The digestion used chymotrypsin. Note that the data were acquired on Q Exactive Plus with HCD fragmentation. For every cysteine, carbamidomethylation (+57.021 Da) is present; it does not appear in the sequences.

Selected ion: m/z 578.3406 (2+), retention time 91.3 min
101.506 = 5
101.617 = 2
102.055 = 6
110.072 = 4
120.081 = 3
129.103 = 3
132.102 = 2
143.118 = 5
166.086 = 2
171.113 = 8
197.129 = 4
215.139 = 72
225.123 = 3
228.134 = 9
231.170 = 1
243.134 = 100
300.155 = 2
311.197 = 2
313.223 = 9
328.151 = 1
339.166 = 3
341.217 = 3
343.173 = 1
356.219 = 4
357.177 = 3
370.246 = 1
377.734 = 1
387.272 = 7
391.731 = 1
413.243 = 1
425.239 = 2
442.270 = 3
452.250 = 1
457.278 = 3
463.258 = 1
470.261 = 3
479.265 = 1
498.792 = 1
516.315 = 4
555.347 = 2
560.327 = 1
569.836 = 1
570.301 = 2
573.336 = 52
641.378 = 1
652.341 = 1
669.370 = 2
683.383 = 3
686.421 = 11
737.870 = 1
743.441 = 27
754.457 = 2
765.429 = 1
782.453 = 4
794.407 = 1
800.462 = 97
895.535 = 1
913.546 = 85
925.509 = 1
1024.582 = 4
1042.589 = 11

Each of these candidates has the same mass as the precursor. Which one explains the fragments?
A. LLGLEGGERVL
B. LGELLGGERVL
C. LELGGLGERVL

The answer is C.

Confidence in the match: 99%
Explained peaks: b2+ at 243.134, y8+ at 800.462, y9+ at 913.546, a2+ at 215.139, y5+ at 573.336, y7+ at 743.441, y10+ at 1042.589, y6+ at 686.421, internal LGG at 228.134, internal LG at 171.113, y3+ at 387.272, imm E at 102.055, internal LG-CO at 143.118, b10+ at 1024.582, y8-H2O+ at 782.453, y4+ at 516.315, b3+ at 356.219, y9++ at 457.278, a5+ at 442.270, b2-H2O+ at 225.123, b5+ at 470.261, internal LGGL at 341.217, internal ELGG at 357.177, y1+ at 132.102, internal ELG at 300.155, b4+ at 413.243, b5-H2O+ at 452.250, y9-H2O+ at 895.535, internal GER at 343.173, b9+ at 925.509, y3-NH3+ at 370.246, y2+ at 231.170, y8-H2O++ at 391.731, b9++ at 463.258